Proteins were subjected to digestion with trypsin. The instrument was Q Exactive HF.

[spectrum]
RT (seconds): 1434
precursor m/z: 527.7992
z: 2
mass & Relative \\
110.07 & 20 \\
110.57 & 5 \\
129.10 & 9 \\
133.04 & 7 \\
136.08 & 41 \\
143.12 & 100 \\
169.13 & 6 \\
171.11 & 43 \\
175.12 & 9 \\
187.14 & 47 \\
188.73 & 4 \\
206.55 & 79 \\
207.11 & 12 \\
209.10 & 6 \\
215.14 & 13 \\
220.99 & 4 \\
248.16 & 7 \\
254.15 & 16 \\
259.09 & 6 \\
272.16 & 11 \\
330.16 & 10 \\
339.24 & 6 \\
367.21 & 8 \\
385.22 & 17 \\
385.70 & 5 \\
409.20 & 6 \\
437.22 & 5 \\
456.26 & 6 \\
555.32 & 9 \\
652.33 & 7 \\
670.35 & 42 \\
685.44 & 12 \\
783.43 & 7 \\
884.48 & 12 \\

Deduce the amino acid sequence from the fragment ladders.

At charge 2+, a precursor m/z of 527.7992 gives a neutral mass of 1053.584 Da.

The y-ion series, read from the C-terminus, with a start of 19.018 (water plus a proton):
y2 248.16: +229.14 = maybe K + T; order not shown
y3 385.22: +137.06 = H
y4 456.26: +71.04 = A
y5 555.32: +99.06 = V
y6 670.35: +115.03 = D
y7 783.43: +113.08 = L/I
y8 884.48: +101.05 = T
Final y -> MH+: 170.11 = maybe A + V, or G + L/I; order not shown

We read the b series from the N-terminus, starting from a proton (1.007):
b2 171.11: +170.10 = maybe A + V, or G + L/I; order not shown
b3 272.16: +101.05 = T

Together the steps give [gap 170.10]TLDVAH[gap 229.14], with each open stretch written as its mass. L = Leu or Ile.

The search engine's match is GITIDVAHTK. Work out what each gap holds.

Gap 170.10 -> GI (170.106)
Gap 229.14 -> TK (229.143)
Calculated mass 1053.582 Da; observed 1053.584 Da.

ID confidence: 0.99
Identified fragments: 110.07 [imm H], 129.10 [y1-H2O+], 143.12 [a2+], 171.11 [b2+], 187.14 [int. IT-CO], 209.10 [int. AH], 215.14 [int. IT], 248.16 [y2+], 254.15 [b3-H2O+], 272.16 [b3+], 330.16 [int. TID], 367.21 [y3-H2O+], 385.22 [y3+], 456.26 [y4+], 555.32 [y5+], 670.35 [y6+], 783.43 [y7+], 884.48 [y8+]